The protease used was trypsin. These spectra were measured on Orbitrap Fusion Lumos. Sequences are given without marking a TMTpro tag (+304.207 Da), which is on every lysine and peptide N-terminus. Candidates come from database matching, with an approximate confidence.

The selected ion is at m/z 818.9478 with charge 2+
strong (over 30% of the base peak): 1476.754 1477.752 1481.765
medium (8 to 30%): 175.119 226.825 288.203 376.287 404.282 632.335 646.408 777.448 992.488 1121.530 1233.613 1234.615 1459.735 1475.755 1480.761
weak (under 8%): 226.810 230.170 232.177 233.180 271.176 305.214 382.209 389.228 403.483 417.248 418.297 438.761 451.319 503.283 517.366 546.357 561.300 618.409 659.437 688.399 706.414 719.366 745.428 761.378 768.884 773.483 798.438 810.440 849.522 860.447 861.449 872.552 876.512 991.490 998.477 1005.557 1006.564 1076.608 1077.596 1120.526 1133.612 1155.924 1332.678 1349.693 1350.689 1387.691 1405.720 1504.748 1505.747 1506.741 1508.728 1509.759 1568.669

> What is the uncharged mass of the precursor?
1635.881 Da, obtained as 2 × (m/z − 1.00728).

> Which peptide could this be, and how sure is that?
  VLEMVEAGSELR [99%]

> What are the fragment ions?
175.12: y1, 271.18: y2-NH3, 288.20: y2, 305.21: intact tag, 376.29: a1, 404.28: b1, 417.25: y3, 517.37: b2, 561.30: y5, 618.41: a3, 632.34: y6, 646.41: b3, 761.38: y7, 777.45: b4, 810.44: precursor-NH3++, 860.45: y8, 876.51: b5, 991.49: y9, 1005.56: b6, 1006.56: b6 M+1, 1120.53: y10, 1133.61: b8, 1233.61: y11, 1349.69: b10

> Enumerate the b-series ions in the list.
b1, b2, b3, b4, b5, b6, b8 and b10.

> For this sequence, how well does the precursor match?
The deviation from the calculated m/z of 818.9486 is -1.0 ppm.